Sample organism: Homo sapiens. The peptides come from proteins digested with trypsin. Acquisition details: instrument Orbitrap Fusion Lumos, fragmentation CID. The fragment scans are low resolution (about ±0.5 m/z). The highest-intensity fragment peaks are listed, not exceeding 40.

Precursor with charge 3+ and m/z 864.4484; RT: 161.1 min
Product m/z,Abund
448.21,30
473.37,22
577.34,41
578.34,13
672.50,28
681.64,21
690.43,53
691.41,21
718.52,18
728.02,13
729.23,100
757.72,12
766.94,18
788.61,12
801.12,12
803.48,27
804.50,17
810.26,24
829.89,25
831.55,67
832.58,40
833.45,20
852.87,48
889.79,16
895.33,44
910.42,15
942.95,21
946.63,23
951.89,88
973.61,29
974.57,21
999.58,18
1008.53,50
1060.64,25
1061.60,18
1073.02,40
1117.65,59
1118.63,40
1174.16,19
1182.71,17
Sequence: [TMT6plex]-AGSAMAIGGGGGSGTLGSGLLLEDSAR
Certainty: 0.90
Modified residues: a TMT 6/10/11-plex tag on the N-terminus; Calculated mass: 2590.3224 Da; Intensity explained: 73%; Bonds covered: 12 of 26; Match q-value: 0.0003; Protein's organism: Homo sapiens; Residues whose order the peaks leave open: A1-A6, G10-T15, G19-L20, D24-R27
Marked peaks: 448.21: y4, 577.34: y5 +E, 690.43: y6 +L, 803.48: y7 +L, 973.61: y9 +GL, 1060.64: y10 +S, 1117.65: y11 +G, 852.87: y19^2, 718.52: b6, 831.55: b7 +I, 473.37: b9^2 +GG, 681.64: b15^2, 810.26: b18^2 +LGS, 895.33: b20^2 +GL, 951.89: b21^2 +L, 1008.53: b22^2 +L, 1073.02: b23^2 +E, 801.12: b18-H2O^2, 672.50: b15-H2O^2 or y6-H2O, 578.34: y5 isotope, 691.41: y6 isotope, 804.50: y7 isotope, 832.58: b7 isotope, 974.57: y9 isotope, 1061.60: y10 isotope, 1118.63: y11 isotope